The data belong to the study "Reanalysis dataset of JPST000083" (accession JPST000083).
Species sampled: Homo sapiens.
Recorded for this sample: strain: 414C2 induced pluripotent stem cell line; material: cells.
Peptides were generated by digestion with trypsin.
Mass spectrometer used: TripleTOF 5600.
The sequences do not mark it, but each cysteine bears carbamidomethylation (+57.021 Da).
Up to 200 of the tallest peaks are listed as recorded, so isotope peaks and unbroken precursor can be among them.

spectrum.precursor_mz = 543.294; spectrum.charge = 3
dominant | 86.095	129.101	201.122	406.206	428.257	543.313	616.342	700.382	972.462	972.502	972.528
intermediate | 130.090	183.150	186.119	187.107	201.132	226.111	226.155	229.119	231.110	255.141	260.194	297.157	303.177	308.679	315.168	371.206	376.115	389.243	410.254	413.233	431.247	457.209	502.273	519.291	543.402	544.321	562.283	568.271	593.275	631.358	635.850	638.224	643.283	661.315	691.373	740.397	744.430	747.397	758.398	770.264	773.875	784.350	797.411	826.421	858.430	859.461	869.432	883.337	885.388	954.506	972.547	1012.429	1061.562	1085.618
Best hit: DIEGKLPQTEQELK
Chance of being right: 0.90
Modifications: none; Matched intensity: 33%; Taxon: Homo sapiens; Measured neutral mass: 1626.860 Da; Order not fixed by the main ion series: D1-I2, G4-L6, P7-Q8, T9-Q11, L13-K14
Marked peaks:
ion	m/z
imm(L/I)	86.095
y1-H2O	129.101
y3-H2O^2	186.119
a2	201.122
b2	229.119
y2	260.194
internal EGK-H2O	297.157
internal EGK	315.168
y3	389.243
y11^2	635.850
y12-H2O^2	691.373
y12^2	700.382
y6	747.397
y7-NH3	858.430
y8-H2O	954.506
y8	972.502